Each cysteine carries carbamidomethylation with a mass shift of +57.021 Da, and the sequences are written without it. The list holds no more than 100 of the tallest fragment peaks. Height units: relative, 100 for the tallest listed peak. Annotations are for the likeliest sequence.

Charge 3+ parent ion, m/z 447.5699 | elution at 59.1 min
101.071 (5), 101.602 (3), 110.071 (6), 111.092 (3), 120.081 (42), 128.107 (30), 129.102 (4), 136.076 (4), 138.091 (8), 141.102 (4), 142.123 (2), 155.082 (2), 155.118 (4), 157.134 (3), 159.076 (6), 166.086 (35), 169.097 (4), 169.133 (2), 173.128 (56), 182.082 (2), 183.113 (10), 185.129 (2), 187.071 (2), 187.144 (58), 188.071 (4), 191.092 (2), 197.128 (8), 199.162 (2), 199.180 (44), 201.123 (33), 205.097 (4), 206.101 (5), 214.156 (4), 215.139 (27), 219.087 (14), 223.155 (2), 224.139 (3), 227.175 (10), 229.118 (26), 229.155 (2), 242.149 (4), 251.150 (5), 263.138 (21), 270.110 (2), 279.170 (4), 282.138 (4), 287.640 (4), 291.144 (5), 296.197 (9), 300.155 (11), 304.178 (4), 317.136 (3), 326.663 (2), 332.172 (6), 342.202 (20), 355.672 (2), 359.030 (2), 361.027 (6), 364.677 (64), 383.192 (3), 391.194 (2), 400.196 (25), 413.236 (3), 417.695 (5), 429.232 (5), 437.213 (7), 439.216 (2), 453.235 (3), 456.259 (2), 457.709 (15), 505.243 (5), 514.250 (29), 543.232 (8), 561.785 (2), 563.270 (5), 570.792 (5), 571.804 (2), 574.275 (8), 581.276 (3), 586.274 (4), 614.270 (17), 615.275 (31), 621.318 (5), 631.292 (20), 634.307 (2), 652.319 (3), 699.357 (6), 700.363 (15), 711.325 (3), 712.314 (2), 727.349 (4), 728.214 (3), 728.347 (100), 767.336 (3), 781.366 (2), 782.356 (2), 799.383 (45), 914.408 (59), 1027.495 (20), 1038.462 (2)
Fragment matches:
y1 166.086
y3 437.213
y4 574.275
y4^2+ 287.640
y5 631.292
y6 728.347
y6^2+ 364.677
y7 799.383
y7^2+ 400.196
y8 914.408
y8^2+ 457.709
y9 1027.495
y9^2+ 514.250
y10^2+ 570.792
y11^2+ 621.318
b2 201.123
y5-NH3 614.270
y6-NH3 711.325
y6-H2O^2+ 355.672
y7-H2O 781.366
y7-NH3 782.356
y7-H2O^2+ 391.194
y9-H2O^2+ 505.243
y10-H2O^2+ 561.785
b2-H2O 183.113
b3-H2O 296.197
a2 173.128
int AP-CO 141.102
int PG 155.082
int DA-CO 159.076
int AP 169.097
int DA 187.071
int TI-CO 187.144
int TI-H2O 197.128
int II-CO 199.180
int TI 215.139
int II 227.175
int ID 229.118
int IDA 300.155
int IID 342.202
int IIDA 413.236
int PGHRD 563.270
H immonium 110.071
F immonium 120.081
Best match: VTIIDAPGHRDF 99%
Modified residues: none
Formula: C60H93N17O18
Monoisotopic mass: 1339.6884 Da
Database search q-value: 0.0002
Measured neutral mass: 1339.688 Da

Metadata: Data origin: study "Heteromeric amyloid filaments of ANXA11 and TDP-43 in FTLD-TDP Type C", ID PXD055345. Source organism: Homo sapiens. Sample details: material: prefrontal cortex, sarkosyl-insoluble filament extract; clinical group: FTLD-TDP type C; extract: sarkosyl-insoluble, chymotrypsin digest; fraction: 2. Proteolytic enzyme: chymotrypsin. The fragmentation method was HCD, and the measurements were made on Q Exactive Plus.